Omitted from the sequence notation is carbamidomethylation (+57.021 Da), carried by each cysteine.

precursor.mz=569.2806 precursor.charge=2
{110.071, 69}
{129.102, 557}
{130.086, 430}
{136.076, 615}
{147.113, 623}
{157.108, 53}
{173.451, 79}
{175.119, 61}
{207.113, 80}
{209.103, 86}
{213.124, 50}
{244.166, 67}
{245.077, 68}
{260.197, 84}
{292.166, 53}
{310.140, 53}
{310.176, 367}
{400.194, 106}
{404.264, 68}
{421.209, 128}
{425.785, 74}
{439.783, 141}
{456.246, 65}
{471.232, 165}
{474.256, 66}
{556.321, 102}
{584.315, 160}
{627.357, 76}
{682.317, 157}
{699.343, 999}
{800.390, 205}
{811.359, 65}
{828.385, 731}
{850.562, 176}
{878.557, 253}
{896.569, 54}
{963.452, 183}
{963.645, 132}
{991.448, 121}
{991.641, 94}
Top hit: RNEAIDEYK (confidence 0.99)
Mass error: +0.4 ppm
Explained intensity: 76%
Backbone bonds with an ion: 6 of 8
Protein match: Uncharacterized protein (HMPREF0397_0309, D5RAS4)
Measured neutral mass: 1136.547 Da
Stretches of unproven order: R1-E3
Identified fragments: y1-H2O 129.102, y1-NH3 130.086, immonium Y 136.076, y1 147.113, int(DE) 245.077, y2-H2O 292.166, y2 310.176, b3 400.194, y3-H2O 421.209, b4 471.232, a5 556.321, b5 584.315, b6-NH3 682.317, b6 699.343, a7 800.390, b7-NH3 811.359, b7 828.385, a8 963.452, b8 991.448

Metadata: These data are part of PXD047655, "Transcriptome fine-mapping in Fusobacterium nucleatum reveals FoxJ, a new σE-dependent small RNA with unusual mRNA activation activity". The biological source of the sample is Fusobacterium nucleatum subsp. nucleatum ATCC 23726. Experimental condition: strain: ATCC 23726; material: cells; genome: NZ_CP028109.1. Digestion was done with trypsin. The mass spectrometer used was Orbitrap Fusion, with HCD as the fragmentation method.